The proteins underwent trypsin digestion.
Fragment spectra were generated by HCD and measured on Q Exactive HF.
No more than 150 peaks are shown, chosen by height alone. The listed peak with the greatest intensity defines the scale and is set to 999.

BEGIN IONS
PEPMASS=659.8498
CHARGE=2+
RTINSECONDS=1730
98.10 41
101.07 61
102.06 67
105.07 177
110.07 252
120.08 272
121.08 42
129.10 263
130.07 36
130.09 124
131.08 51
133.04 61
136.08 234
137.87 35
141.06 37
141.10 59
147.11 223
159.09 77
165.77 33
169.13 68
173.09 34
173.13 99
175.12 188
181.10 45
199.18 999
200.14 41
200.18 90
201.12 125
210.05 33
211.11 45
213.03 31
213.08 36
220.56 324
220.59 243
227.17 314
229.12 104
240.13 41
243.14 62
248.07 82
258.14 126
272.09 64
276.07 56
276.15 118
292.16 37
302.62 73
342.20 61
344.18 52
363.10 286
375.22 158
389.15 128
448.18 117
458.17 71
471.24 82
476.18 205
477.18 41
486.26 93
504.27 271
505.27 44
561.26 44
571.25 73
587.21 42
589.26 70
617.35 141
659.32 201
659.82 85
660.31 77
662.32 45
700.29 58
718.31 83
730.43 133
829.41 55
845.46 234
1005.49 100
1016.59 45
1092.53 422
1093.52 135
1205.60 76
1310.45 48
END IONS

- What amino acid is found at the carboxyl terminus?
  Lysine, written K.

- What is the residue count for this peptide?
  Peptide length = 11 residues.

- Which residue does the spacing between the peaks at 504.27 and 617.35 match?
  The distance between the peaks is 113.08, which fits the residue mass of leucine or isoleucine (L/I), 113.08.

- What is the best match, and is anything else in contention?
  LLSC(+57.02)DLIEVEK
Estimated probability: 99%

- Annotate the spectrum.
  102.06 is immonium E, 129.10 is y1-H2O, 130.09 is y1-NH3, 133.04 is immonium C(cam), 147.11 is y1, 173.13 is int(LS-CO), 199.18 is a2, 200.18 is a2 isotope, 201.12 is int(LS), 227.17 is b2, 229.12 is int(DL), 243.14 is int(IE), 248.07 is int(SC(+57.02)), 258.14 is y2-H2O, 276.07 is int(C(+57.02)D), 276.15 is y2, 342.20 is int(DLI), 363.10 is int(SC(+57.02)D), 375.22 is y3, 389.15 is int(C(+57.02)DL), 471.24 is int(DLIE), 476.18 is int(LSC(+57.02)D), 477.18 is int(LSC(+57.02)D) isotope, 486.26 is y4-H2O, 504.27 is y4, 505.27 is y4 isotope, 571.25 is b5-H2O, 589.26 is b5, 617.35 is y5, 730.43 is y6, 845.46 is y7, 1005.49 is y8, 1092.53 is y9, 1205.60 is y10

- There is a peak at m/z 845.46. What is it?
  m/z 845.46, ion y7, the last 7 residues (DLIEVEK), charge 1+.

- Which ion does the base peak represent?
  mz=199.18; ion=a2; description=the first 2 residues (LL), charge 1+, minus CO

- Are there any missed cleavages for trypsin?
  Missed sites: 0.